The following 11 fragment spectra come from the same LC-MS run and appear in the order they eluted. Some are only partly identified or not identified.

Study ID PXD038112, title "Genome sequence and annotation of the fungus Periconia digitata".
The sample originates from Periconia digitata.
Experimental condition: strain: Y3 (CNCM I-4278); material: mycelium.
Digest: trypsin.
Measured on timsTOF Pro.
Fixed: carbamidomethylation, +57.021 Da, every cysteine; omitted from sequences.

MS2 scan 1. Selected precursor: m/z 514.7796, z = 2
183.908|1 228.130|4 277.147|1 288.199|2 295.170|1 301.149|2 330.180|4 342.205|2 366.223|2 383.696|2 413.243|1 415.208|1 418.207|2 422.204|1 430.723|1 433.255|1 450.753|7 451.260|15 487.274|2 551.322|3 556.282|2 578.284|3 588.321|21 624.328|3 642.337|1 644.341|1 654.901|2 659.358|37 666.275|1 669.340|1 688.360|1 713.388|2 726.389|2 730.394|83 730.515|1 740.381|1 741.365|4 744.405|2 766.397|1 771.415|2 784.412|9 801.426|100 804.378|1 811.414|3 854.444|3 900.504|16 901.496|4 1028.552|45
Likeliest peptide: GAVAAAHYIR
P(correct): 99%
Fragment assignments: 228.130 = b3; 288.199 = y2; 330.180 = y5^2; 433.255 = y3-H2O; 450.753 = y8^2; 451.260 = y3; 588.321 = y4; 642.337 = y5-NH3; 659.358 = y5; 730.394 = y6; 741.365 = b8; 784.412 = y7-NH3; 801.426 = y7; 854.444 = b9; 900.504 = y8; 1028.552 = precursor

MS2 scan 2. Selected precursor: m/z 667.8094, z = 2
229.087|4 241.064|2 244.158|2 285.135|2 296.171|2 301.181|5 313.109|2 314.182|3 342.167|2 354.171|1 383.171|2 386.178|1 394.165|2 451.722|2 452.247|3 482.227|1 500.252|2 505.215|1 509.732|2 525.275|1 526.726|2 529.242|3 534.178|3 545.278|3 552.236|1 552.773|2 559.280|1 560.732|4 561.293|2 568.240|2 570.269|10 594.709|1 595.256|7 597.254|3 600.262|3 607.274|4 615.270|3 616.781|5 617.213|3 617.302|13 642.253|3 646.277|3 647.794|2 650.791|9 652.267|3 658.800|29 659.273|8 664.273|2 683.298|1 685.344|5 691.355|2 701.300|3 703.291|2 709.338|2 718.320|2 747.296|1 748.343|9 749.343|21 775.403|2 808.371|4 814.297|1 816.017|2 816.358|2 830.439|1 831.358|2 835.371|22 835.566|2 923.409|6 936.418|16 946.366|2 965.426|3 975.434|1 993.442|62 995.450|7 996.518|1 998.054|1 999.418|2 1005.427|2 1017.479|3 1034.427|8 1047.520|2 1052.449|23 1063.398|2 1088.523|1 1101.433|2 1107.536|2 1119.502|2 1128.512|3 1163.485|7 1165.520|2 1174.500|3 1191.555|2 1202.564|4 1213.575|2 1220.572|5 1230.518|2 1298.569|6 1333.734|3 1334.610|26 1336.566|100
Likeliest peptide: NGGLGTSMGCVGPK
P(correct): 99%
Fragment assignments: 229.087 = b3; 301.181 = y3; 482.227 = b6-H2O; 500.252 = b6; 617.302 = y6; 658.800 = precursor-H2O^2; 701.300 = b8-NH3; 718.320 = b8; 748.343 = y7; 835.371 = y8; 936.418 = y9; 975.434 = y10-H2O; 993.442 = y10; 1034.427 = b11; 1088.523 = y11-H2O; 1202.564 = y13-H2O; 1220.572 = y13; 1334.610 = precursor

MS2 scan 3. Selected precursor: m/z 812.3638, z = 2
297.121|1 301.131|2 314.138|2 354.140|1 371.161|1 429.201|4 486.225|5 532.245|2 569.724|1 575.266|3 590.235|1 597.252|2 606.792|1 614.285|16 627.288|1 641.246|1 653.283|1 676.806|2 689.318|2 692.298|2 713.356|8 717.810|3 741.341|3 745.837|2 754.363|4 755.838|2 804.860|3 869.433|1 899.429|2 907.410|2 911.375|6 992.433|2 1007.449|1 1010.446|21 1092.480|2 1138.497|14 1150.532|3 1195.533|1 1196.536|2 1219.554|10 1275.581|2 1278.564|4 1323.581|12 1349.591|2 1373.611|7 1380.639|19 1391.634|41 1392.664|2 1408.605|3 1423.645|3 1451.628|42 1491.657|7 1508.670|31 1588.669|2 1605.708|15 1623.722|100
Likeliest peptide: MTPSGHNWVQGQGAGP
P(correct): 99%
Fragment assignments: 429.201 = y5; 486.225 = y6; 597.252 = y7-NH3; 614.285 = y7; 653.283 = b12-H2O^2; 713.356 = y8; 717.810 = b14-NH3^2; 745.837 = b15-H2O^2; 899.429 = y9; 911.375 = b8; 992.433 = b9-H2O; 1010.446 = b9; 1138.497 = b10; 1150.532 = y11; 1195.533 = b11; 1323.581 = b12; 1373.611 = y14-H2O; 1391.634 = y14; 1423.645 = a14; 1451.628 = b14; 1491.657 = b15-NH3; 1508.670 = b15; 1623.722 = precursor

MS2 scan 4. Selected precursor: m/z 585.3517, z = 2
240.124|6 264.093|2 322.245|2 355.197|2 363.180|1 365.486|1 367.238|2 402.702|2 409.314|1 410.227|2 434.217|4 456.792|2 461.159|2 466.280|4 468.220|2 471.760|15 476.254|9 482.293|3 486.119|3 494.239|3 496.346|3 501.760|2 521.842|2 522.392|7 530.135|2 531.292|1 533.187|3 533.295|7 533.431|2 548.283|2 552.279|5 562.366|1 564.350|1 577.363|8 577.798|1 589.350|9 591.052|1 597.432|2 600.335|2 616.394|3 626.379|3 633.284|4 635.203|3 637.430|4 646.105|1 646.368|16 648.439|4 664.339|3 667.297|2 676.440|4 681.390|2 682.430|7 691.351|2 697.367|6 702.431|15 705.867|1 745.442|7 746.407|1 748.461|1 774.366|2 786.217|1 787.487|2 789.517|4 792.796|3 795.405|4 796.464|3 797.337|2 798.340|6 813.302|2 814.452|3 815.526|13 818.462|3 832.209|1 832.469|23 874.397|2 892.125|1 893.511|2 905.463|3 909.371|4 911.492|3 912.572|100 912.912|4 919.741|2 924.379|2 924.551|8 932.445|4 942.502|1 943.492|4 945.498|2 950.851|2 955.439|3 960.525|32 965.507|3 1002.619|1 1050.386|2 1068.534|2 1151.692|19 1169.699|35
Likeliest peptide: EKPLILLSEK
P(correct): 30%
Fragment assignments: 355.197 = b3; 456.792 = y8^2; 564.350 = b5-NH3; 589.350 = y5; 637.430 = internal PLILLS; 676.440 = b6-H2O; 702.431 = y6; 789.517 = b7-H2O; 815.526 = y7; 912.572 = y8

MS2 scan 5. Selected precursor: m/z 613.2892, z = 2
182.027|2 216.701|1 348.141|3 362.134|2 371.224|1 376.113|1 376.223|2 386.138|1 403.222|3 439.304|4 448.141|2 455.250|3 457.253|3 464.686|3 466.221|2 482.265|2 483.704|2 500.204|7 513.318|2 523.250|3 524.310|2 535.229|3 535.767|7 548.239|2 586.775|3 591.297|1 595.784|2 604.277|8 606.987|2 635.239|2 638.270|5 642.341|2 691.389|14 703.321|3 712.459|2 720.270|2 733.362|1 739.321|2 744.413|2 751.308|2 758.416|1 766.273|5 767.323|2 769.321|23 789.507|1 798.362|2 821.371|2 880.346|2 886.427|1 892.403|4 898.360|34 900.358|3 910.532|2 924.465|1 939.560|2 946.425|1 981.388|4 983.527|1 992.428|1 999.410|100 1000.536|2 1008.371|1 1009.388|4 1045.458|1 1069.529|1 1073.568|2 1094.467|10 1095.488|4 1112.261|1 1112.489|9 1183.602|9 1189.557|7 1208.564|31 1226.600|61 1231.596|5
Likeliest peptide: LLTEMDGMTSK
P(correct): 99%
Fragment assignments: 362.134 = internal TEM; 376.113 = internal EMD; 457.253 = b4; 466.221 = y4; 500.204 = y9^2; 523.250 = y5; 548.239 = y10-NH3^2; 604.277 = precursor-H2O^2; 638.270 = y6; 703.321 = b6; 751.308 = y7-H2O; 769.321 = y7; 880.346 = y8-H2O; 898.360 = y8; 981.388 = y9-H2O; 992.428 = b9; 999.410 = y9; 1094.467 = y10-H2O; 1095.488 = y10-NH3; 1112.489 = y10

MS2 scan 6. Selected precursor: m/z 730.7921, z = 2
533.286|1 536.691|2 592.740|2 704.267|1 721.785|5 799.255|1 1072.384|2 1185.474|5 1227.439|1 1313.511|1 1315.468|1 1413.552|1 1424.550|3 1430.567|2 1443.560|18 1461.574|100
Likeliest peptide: FELPSDGEEAVSK, carrying an iron(III) ion in place of three protons (+52.911 Da) at an undetermined site
P(correct): 40%
Fragment assignments: 533.286 = y5; 592.740 = y11^2; 721.785 = precursor-H2O^2; 799.255 = b7; 1227.439 = b11; 1313.511 = y12

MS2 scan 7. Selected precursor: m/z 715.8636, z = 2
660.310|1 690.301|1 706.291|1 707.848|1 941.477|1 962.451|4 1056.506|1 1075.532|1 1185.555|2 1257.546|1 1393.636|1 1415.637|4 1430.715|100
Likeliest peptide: RWEDIGGLEEVK
P(correct): 60%
Fragment assignments: 941.477 = y9-H2O; 1056.506 = b9; 1185.555 = b10

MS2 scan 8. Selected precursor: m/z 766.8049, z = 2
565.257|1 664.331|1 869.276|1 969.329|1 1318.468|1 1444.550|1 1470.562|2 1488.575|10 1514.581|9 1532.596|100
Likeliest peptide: TIDDELEVTEGMK + an iron(III) ion in place of three protons (+52.911 Da) (site open)
P(correct): 40%
Fragment assignments: 565.257 = y5; 664.331 = y6; 869.276 = b7; 1318.468 = y11; 1532.596 = precursor

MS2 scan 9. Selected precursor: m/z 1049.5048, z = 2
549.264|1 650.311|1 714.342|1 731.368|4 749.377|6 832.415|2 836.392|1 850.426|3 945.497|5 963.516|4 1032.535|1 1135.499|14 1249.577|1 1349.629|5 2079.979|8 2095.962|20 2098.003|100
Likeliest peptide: TGYINTVTISPDGSLCASGGK
P(correct): 90%
Fragment assignments: 549.264 = b5; 650.311 = b6; 731.368 = b7-H2O; 749.377 = b7; 832.415 = b8-H2O; 836.392 = y9; 850.426 = b8; 945.497 = b9-H2O; 963.516 = b9; 1032.535 = b10-H2O; 1135.499 = y12; 1349.629 = y14; 2098.003 = precursor

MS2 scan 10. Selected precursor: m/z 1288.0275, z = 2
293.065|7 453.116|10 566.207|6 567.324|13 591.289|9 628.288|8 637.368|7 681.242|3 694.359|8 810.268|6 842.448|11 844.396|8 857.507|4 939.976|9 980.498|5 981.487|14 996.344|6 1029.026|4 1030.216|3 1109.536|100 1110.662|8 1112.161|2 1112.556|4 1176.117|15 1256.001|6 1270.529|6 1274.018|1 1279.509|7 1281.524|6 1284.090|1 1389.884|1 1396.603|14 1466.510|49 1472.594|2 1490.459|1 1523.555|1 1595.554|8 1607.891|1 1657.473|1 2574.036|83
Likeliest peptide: AIPAAAAADEVEPDEEEGEDLCNC
P(correct): 90%
Fragment assignments: 453.116 = y3; 566.207 = y4; 637.368 = b8; 681.242 = y5; 810.268 = y6; 980.498 = b11; 996.344 = y8; 1109.536 = b12; 1279.509 = precursor-NH3^2; 1466.510 = y12; 1595.554 = y13

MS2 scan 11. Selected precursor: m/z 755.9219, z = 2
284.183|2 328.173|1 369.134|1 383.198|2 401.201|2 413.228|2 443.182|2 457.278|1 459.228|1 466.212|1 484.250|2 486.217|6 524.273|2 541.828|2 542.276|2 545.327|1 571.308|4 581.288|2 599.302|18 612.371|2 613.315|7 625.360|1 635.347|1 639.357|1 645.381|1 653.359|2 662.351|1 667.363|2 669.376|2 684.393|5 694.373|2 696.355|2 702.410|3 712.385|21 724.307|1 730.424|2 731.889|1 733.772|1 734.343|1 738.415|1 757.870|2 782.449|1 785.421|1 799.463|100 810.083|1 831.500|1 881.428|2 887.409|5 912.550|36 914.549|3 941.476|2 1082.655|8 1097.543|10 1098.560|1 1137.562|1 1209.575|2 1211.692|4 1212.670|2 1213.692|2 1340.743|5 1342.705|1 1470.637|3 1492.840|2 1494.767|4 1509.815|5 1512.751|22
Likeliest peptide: AVEEGILPGGGTGLLK
P(correct): 99%
Fragment assignments: 486.217 = b5; 541.828 = y12^2; 571.308 = a6; 581.288 = b6-H2O; 599.302 = b6; 645.381 = y7; 662.351 = y14-NH3^2; 684.393 = y8-H2O; 694.373 = b7-H2O; 702.410 = y8; 712.385 = b7; 782.449 = y9-NH3; 799.463 = y9; 912.550 = y10; 1082.655 = y12; 1211.692 = y13; 1340.743 = y14